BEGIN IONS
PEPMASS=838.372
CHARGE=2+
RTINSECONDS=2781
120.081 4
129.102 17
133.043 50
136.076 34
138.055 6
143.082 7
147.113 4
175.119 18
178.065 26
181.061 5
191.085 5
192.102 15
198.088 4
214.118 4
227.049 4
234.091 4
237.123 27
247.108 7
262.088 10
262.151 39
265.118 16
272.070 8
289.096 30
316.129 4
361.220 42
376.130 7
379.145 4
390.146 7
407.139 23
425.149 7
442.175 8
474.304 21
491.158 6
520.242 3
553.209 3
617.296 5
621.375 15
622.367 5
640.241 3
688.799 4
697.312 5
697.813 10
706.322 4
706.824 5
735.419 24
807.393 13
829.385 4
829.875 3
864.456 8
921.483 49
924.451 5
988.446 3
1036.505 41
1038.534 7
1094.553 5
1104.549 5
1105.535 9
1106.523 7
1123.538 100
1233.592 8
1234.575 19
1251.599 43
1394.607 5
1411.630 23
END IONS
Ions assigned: y1 = 175.119; y2 = 262.151; y3 = 361.220; y4 = 474.304; y5 = 621.375; y6 = 735.419; y7 = 864.456; y8 = 921.483; y9 = 1036.505; y10 = 1123.538; y11 = 1251.599; y12 = 1411.630; y12++ = 706.322; b2 = 265.118; b3 = 425.149; b4 = 553.209; b5 = 640.241; y10-H2O = 1105.535; y10-NH3 = 1106.523; y11-H2O = 1233.592; y11-NH3 = 1234.575; y11-H2O++ = 617.296; y12-NH3 = 1394.607; y12-H2O++ = 697.312; y12-NH3++ = 697.813; b2-H2O = 247.108; b3-H2O = 407.139; a2 = 237.123; internal-TC[Carbamidomethyl]-CO = 234.091; internal-TC[Carbamidomethyl] = 262.088; internal-C[Carbamidomethyl]Q = 289.096; internal-C[Carbamidomethyl]QS = 376.130; internal-TC[Carbamidomethyl]Q = 390.146; internal-C[Carbamidomethyl]QSD = 491.158; F immonium = 120.081; C(cam) immonium = 133.043; Y immonium = 136.076; y12++ iso1 = 706.824
Rank 1: YTC[Carbamidomethyl]QSDGENFIVSR (confident)
Modifications: carbamidomethylation on C3 | Matched intensity: 80% | Bonds covered: 12 of 13 | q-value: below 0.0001 | Source protein: A disintegrin and metalloproteinase with thrombospondin motifs 13 (adamts13, A0A8C4IU10) | Organism: Dicentrarchus labrax | Stretches of unproven order: Y1-T2

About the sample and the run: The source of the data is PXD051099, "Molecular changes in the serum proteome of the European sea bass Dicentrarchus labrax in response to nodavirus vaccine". Source species: Dicentrarchus labrax. Sample conditions: material: blood serum. Enzyme used for proteolysis: trypsin. The measurements were made on Orbitrap Exploris 480.